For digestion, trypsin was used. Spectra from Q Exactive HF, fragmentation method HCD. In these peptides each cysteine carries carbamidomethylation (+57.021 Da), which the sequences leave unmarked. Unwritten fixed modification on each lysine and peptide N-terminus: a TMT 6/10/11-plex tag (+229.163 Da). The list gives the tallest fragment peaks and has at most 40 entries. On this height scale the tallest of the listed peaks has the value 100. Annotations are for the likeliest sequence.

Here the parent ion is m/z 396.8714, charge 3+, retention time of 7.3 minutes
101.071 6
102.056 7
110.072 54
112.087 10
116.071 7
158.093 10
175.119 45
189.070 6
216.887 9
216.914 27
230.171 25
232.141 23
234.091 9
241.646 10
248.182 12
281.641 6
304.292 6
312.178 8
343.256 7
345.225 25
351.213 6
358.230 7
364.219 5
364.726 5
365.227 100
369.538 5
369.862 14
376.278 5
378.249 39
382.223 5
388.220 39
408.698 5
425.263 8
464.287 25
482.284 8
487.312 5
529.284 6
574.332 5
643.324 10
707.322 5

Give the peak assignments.
175.12 y1, 232.14 y2, 345.23 y3, 482.28 y4, 241.65 y4^2, 707.32 b4, 158.09 y1-NH3, 529.28 b3-CH4SO, 643.32 b4-CH4SO, 102.06 imm. E, 110.07 imm. H, 112.09 imm. R-NH3, 230.17 cleaved tag

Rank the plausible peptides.
SM[Oxidation]ENHIGR
ID confidence: 0.95

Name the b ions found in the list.
b4.

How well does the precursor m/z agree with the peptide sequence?
Theoretical m/z 396.8713; mass error +0.3 ppm.

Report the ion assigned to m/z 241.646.
The signal at m/z 241.646 is annotated y4^2: the last 4 residues (HIGR), charge 2+.

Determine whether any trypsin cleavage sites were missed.
The peptide contains none.